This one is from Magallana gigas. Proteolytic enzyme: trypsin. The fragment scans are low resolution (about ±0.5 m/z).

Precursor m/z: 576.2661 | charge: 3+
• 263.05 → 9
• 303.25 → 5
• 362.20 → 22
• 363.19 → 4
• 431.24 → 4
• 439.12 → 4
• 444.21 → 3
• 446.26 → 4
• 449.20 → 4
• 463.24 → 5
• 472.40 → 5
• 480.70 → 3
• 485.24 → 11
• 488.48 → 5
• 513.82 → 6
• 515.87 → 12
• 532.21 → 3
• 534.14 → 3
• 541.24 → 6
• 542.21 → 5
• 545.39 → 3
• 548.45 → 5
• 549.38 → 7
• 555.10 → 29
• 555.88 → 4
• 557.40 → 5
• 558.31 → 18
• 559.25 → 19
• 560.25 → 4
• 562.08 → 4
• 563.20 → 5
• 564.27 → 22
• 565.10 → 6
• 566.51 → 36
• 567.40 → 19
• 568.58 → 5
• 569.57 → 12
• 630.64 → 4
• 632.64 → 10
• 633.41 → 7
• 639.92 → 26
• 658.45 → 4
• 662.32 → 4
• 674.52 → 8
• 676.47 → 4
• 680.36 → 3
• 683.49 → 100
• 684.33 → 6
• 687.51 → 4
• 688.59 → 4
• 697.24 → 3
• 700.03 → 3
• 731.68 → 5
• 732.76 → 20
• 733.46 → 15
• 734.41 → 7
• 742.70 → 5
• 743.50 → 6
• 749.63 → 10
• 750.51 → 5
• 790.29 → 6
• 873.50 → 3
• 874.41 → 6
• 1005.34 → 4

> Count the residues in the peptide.
It has 15 residues.

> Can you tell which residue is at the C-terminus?
Arginine [R].

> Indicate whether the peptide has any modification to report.
Yes, list oxidation on M1.

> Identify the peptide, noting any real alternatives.
M(ox)DVSFTSPVFHSSNR
Match probability: 0.99

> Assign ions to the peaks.
* 463.24 = y4
* 472.40 = y8(2+)
* 515.87 = y9(2+)
* 566.51 = y10(2+)
* 639.92 = y11(2+)
* 683.49 = y12(2+)
* 732.76 = y13(2+)
* 263.05 = b2
* 362.20 = b3
* 449.20 = b4
* 697.24 = b6
* 564.27 = b10(2+)
* 632.64 = b11(2+)
* 676.47 = b12(2+)
* 674.52 = y12-H2O(2+)
* 363.19 = b3 M+1

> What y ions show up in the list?
y4, y8, y9, y10, y11, y12 and y13.

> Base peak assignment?
m/z 683.49 is y12(2+): the last 12 residues (SFTSPVFHSSNR), charge 2+.

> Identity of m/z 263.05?
m/z 263.05 is labelled b2, which refers to the first 2 residues (MD), charge 1+.